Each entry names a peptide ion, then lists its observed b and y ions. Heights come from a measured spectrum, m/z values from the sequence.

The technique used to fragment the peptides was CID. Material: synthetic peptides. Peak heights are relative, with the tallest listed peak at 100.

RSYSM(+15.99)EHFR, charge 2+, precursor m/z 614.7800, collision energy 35
1. 175.119 [10%] "y1+"
2. 244.140 [10%] "b2+"
3. 321.139 [2%] "b5++"
4. 322.187 [16%] "y2+"
5. 368.166 [2%] "y5++"
6. 407.204 [15%] "b3+"
7. 411.682 [15%] "y6++"
8. 454.190 [20%] "b7++"
9. 459.246 [97%] "y3+"
10. 493.213 [17%] "y7++"
11. 494.236 [19%] "b4+"
12. 536.729 [79%] "y8++"
13. 588.289 [100%] "y4+"
14. 641.271 [12%] "b5+"
15. 735.324 [17%] "y5+"
16. 770.314 [87%] "b6+"
17. 822.356 [28%] "y6+"
18. 907.373 [8%] "b7+"
19. 985.420 [9%] "y7+"
20. 1054.441 [38%] "b8+"
21. 1072.452 [22%] "y8+"

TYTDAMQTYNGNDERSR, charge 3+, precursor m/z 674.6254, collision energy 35
1. 262.151 [1%] "y2+"
2. 265.118 [7%] "b2+"
3. 274.151 [1%] "y4++"
4. 366.166 [1%] "b3+"
5. 388.686 [1%] "y6++"
6. 417.197 [2%] "y7++"
7. 418.252 [1%] "y3+"
8. 474.218 [1%] "y8++"
9. 481.193 [1%] "b4+"
10. 547.295 [1%] "y4+"
11. 552.230 [2%] "b5+"
12. 555.750 [3%] "y9++"
13. 606.274 [6%] "y10++"
14. 662.322 [13%] "y5+"
15. 670.303 [1%] "y11++"
16. 683.271 [1%] "b6+"
17. 735.823 [7%] "y12++"
18. 771.342 [9%] "y13++"
19. 776.365 [1%] "y6+"
20. 811.329 [1%] "b7+"
21. 828.855 [14%] "y14++"
22. 833.386 [1%] "y7+"
23. 879.379 [100%] "y15++"
24. 880.863 [2%] "b15++"
25. 912.377 [1%] "b8+"
26. 947.429 [1%] "y8+"
27. 960.911 [1%] "y16++"
28. 1075.440 [1%] "b9+"
29. 1110.492 [1%] "y9+"
30. 1189.483 [1%] "b10+"
31. 1211.540 [1%] "y10+"

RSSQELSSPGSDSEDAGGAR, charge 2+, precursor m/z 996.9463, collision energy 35
1. 331.172 [4%] "b3+"
2. 360.199 [2%] "y4+"
3. 431.236 [43%] "y5+"
4. 546.263 [14%] "y6+"
5. 588.274 [14%] "b5+"
6. 603.255 [7%] "y13++"
7. 616.281 [2%] "b12++"
8. 675.306 [1%] "y7+"
9. 701.358 [5%] "b6+"
10. 703.313 [5%] "y15++"
11. 762.338 [68%] "y8+"
12. 788.390 [2%] "b7+"
13. 845.861 [1%] "b17++"
14. 874.372 [4%] "b18++"
15. 875.380 [20%] "y18++"
16. 875.422 [20%] "b8+"
17. 877.365 [10%] "y9+"
18. 918.896 [13%] "y19++"
19. 964.397 [24%] "y10+"
20. 972.474 [19%] "b9+"
21. 1029.496 [3%] "b10+"
22. 1116.528 [7%] "b11+"
23. 1118.471 [19%] "y12+"
24. 1205.503 [9%] "y13+"
25. 1231.555 [100%] "b12+"
26. 1292.535 [2%] "y14+"
27. 1405.619 [17%] "y15+"
28. 1447.630 [5%] "b14+"
29. 1534.662 [2%] "y16+"
30. 1562.656 [62%] "b15+"
31. 1818.774 [8%] "b19+"
32. 1836.784 [2%] "y19+"

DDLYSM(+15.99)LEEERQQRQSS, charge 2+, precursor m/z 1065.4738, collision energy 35
1. 321.140 [1%] "y3+"
2. 344.145 [1%] "b3+"
3. 477.242 [3%] "y4+"
4. 507.209 [2%] "b4+"
5. 509.755 [5%] "y8++"
6. 574.276 [8%] "y9++"
7. 594.241 [2%] "b5+"
8. 605.300 [3%] "y5+"
9. 638.797 [2%] "y10++"
10. 695.339 [5%] "y11++"
11. 699.298 [1%] "b11++"
12. 733.359 [9%] "y6+"
13. 741.276 [2%] "b6+"
14. 763.327 [1%] "b12++"
15. 768.857 [3%] "y12++"
16. 812.373 [2%] "y13++"
17. 827.357 [2%] "b13++"
18. 854.360 [4%] "b7+"
19. 889.460 [28%] "y7+"
20. 893.905 [2%] "y14++"
21. 905.407 [11%] "b14++"
22. 950.447 [100%] "y15++"
23. 969.437 [5%] "b15++"
24. 983.403 [5%] "b8+"
25. 1007.960 [99%] "y16++"
26. 1012.953 [16%] "b16++"
27. 1018.502 [32%] "y8+"
28. 1112.445 [4%] "b9+"
29. 1147.545 [12%] "y9+"
30. 1241.488 [4%] "b10+"
31. 1276.588 [2%] "y10+"
32. 1389.672 [1%] "y11+"
33. 1397.589 [3%] "b11+"
34. 1525.647 [2%] "b12+"
35. 1536.707 [1%] "y12+"
36. 1623.739 [1%] "y13+"
37. 1653.706 [2%] "b13+"
38. 1786.802 [1%] "y14+"

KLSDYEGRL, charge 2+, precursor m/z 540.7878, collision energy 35
1. 242.186 [16%] "b2+"
2. 288.203 [4%] "y2+"
3. 304.158 [1%] "b5++"
4. 319.169 [1%] "y5++"
5. 329.218 [4%] "b3+"
6. 345.224 [21%] "y3+"
7. 397.190 [1%] "b7++"
8. 420.198 [2%] "y7++"
9. 444.245 [34%] "b4+"
10. 475.241 [39%] "b8++"
11. 607.309 [2%] "b5+"
12. 637.330 [46%] "y5+"
13. 736.351 [13%] "b6+"
14. 752.357 [16%] "y6+"
15. 839.389 [100%] "y7+"
16. 949.474 [1%] "b8+"
17. 952.473 [58%] "y8+"

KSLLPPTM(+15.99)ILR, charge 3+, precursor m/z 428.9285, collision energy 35
1. 165.113 [1%] "b3++"
2. 175.119 [13%] "y1+"
3. 201.147 [30%] "y3++"
4. 216.134 [7%] "b2+"
5. 270.181 [9%] "b5++"
6. 288.203 [14%] "y2+"
7. 318.708 [4%] "b6++"
8. 325.189 [4%] "y5++"
9. 329.218 [12%] "b3+"
10. 369.231 [20%] "b7++"
11. 422.241 [61%] "y7++"
12. 442.302 [100%] "b4+"
13. 478.784 [6%] "y8++"
14. 499.291 [24%] "b9++"
15. 535.326 [7%] "y9++"
16. 539.355 [12%] "b5+"
17. 548.323 [17%] "y4+"
18. 636.408 [1%] "b6+"
19. 649.370 [4%] "y5+"
20. 737.456 [3%] "b7+"
21. 746.423 [5%] "y6+"
22. 884.491 [1%] "b8+"
23. 956.560 [1%] "y8+"
24. 997.575 [1%] "b9+"

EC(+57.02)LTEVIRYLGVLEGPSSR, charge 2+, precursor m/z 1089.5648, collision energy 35
1. 349.183 [1%] "y3+"
2. 403.165 [1%] "b3+"
3. 446.236 [4%] "y4+"
4. 451.241 [2%] "y9++"
5. 503.257 [79%] "y5+"
6. 504.212 [10%] "b4+"
7. 582.790 [1%] "b9++"
8. 589.314 [1%] "y11++"
9. 632.300 [6%] "y6+"
10. 633.255 [3%] "b5+"
11. 639.332 [1%] "b10++"
12. 667.365 [4%] "y12++"
13. 667.842 [4%] "b11++"
14. 717.376 [1%] "b12++"
15. 723.907 [6%] "y13++"
16. 732.323 [4%] "b6+"
17. 745.384 [17%] "y7+"
18. 773.441 [25%] "y14++"
19. 773.919 [15%] "b13++"
20. 837.962 [10%] "y15++"
21. 838.440 [10%] "b14++"
22. 844.452 [7%] "y8+"
23. 845.407 [5%] "b7+"
24. 888.486 [5%] "y16++"
25. 901.474 [30%] "y9+"
26. 915.477 [3%] "b16++"
27. 945.028 [42%] "y17++"
28. 958.993 [3%] "b17++"
29. 1001.508 [12%] "b8+"
30. 1002.509 [9%] "b18++"
31. 1014.558 [27%] "y10+"
32. 1025.043 [100%] "y18++"
33. 1164.572 [7%] "b9+"
34. 1177.621 [30%] "y11+"
35. 1277.656 [15%] "b10+"
36. 1333.722 [2%] "y12+"
37. 1334.677 [7%] "b11+"
38. 1433.746 [20%] "b12+"
39. 1446.806 [1%] "y13+"
40. 1545.875 [1%] "y14+"
41. 1546.830 [17%] "b13+"
42. 1674.917 [1%] "y15+"
43. 1675.872 [99%] "b14+"
44. 1732.894 [7%] "b15+"
45. 1775.965 [1%] "y16+"
46. 1829.947 [1%] "b16+"
47. 1889.049 [1%] "y17+"
48. 1916.979 [1%] "b17+"

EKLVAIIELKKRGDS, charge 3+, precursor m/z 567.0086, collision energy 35
1. 186.118 [1%] "b3++"
2. 221.077 [1%] "y2+"
3. 258.145 [1%] "b2+"
4. 271.171 [1%] "b5++"
5. 278.098 [1%] "y3+"
6. 281.651 [2%] "y5++"
7. 345.698 [1%] "y6++"
8. 371.229 [3%] "b3+"
9. 384.255 [1%] "b7++"
10. 402.240 [19%] "y7++"
11. 434.199 [4%] "y4+"
12. 448.776 [1%] "b8++"
13. 466.762 [3%] "y8++"
14. 470.297 [2%] "b4+"
15. 505.318 [1%] "b9++"
16. 541.334 [3%] "b5+"
17. 562.294 [1%] "y5+"
18. 579.846 [27%] "y10++"
19. 615.364 [95%] "y11++"
20. 633.413 [1%] "b11++"
21. 654.419 [1%] "b6+"
22. 664.898 [50%] "y12++"
23. 690.389 [5%] "y6+"
24. 711.464 [1%] "b12++"
25. 721.440 [100%] "y13++"
26. 739.974 [1%] "b13++"
27. 767.503 [1%] "b7+"
28. 785.488 [1%] "y14++"
29. 797.488 [2%] "b14++"
30. 803.473 [3%] "y7+"
31. 896.545 [1%] "b8+"
32. 932.516 [2%] "y8+"
33. 1009.629 [1%] "b9+"
34. 1045.600 [1%] "y9+"
35. 1137.724 [1%] "b10+"
36. 1158.684 [1%] "y10+"
37. 1229.721 [1%] "y11+"

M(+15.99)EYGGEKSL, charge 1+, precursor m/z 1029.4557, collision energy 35
1. 347.229 [12%] "y3+"
2. 440.149 [17%] "b3+"
3. 476.271 [3%] "y4+"
4. 497.170 [5%] "b4+"
5. 533.293 [10%] "y5+"
6. 554.192 [10%] "b5+"
7. 590.314 [25%] "y6+"
8. 683.234 [71%] "b6+"
9. 753.378 [100%] "y7+"
10. 811.329 [44%] "b7+"
11. 882.420 [2%] "y8+"
12. 898.361 [72%] "b8+"

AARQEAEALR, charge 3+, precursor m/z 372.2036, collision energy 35
1. 143.081 [5%] "b2+"
2. 144.605 [1%] "y2++"
3. 150.095 [1%] "b3++"
4. 175.119 [11%] "y1+"
5. 180.124 [1%] "y3++"
6. 214.124 [3%] "b4++"
7. 244.645 [3%] "y4++"
8. 278.646 [20%] "b5++"
9. 280.164 [11%] "y5++"
10. 288.203 [19%] "y2+"
11. 299.183 [5%] "b3+"
12. 314.164 [84%] "b6++"
13. 344.685 [1%] "y6++"
14. 359.240 [62%] "y3+"
15. 378.685 [18%] "b7++"
16. 408.714 [1%] "y7++"
17. 414.204 [15%] "b8++"
18. 427.241 [6%] "b4+"
19. 486.765 [39%] "y8++"
20. 488.283 [100%] "y4+"
21. 522.283 [7%] "y9++"
22. 556.284 [18%] "b5+"
23. 559.320 [16%] "y5+"
24. 627.321 [12%] "b6+"
25. 688.362 [1%] "y6+"
26. 756.363 [2%] "b7+"
27. 816.421 [1%] "y7+"
28. 827.401 [1%] "b8+"

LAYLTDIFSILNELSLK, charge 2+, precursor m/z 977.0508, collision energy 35
1. 347.229 [18%] "y3+"
2. 348.192 [6%] "b3+"
3. 460.313 [11%] "y4+"
4. 461.276 [5%] "b4+"
5. 465.287 [1%] "y8++"
6. 508.803 [2%] "y9++"
7. 562.324 [5%] "b5+"
8. 582.337 [1%] "y10++"
9. 589.356 [11%] "y5+"
10. 638.879 [1%] "y11++"
11. 677.350 [17%] "b6+"
12. 696.393 [2%] "y12++"
13. 703.398 [63%] "y6+"
14. 790.435 [38%] "b7+"
15. 803.459 [3%] "y14++"
16. 816.483 [66%] "y7+"
17. 884.990 [10%] "y15++"
18. 920.509 [13%] "y16++"
19. 929.567 [23%] "y8+"
20. 937.503 [42%] "b8+"
21. 1016.599 [80%] "y9+"
22. 1024.535 [10%] "b9+"
23. 1137.619 [15%] "b10+"
24. 1163.667 [100%] "y10+"
25. 1250.703 [27%] "b11+"
26. 1276.751 [19%] "y11+"
27. 1364.746 [7%] "b12+"
28. 1391.778 [25%] "y12+"
29. 1492.826 [22%] "y13+"
30. 1493.789 [18%] "b13+"
31. 1605.910 [4%] "y14+"
32. 1606.873 [21%] "b14+"
33. 1693.905 [5%] "b15+"
34. 1768.973 [1%] "y15+"
35. 1806.989 [4%] "b16+"

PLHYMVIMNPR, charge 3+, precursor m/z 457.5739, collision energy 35
1. 175.119 [5%] "y1+"
2. 193.611 [1%] "y3++"
3. 211.144 [27%] "b2+"
4. 256.137 [2%] "b4++"
5. 259.131 [10%] "y4++"
6. 272.172 [13%] "y2+"
7. 315.673 [26%] "y5++"
8. 321.657 [19%] "b5++"
9. 348.203 [5%] "b3+"
10. 365.207 [11%] "y6++"
11. 371.191 [58%] "b6++"
12. 386.215 [47%] "y3+"
13. 427.733 [47%] "b7++"
14. 430.728 [3%] "y7++"
15. 493.254 [11%] "b8++"
16. 511.266 [7%] "b4+"
17. 512.259 [4%] "y8++"
18. 517.255 [100%] "y4+"
19. 630.339 [56%] "y5+"
20. 637.331 [4%] "y10++"
21. 729.408 [16%] "y6+"
22. 741.375 [57%] "b6+"
23. 854.459 [15%] "b7+"
24. 860.448 [1%] "y7+"
25. 985.500 [1%] "b8+"
26. 1023.511 [1%] "y8+"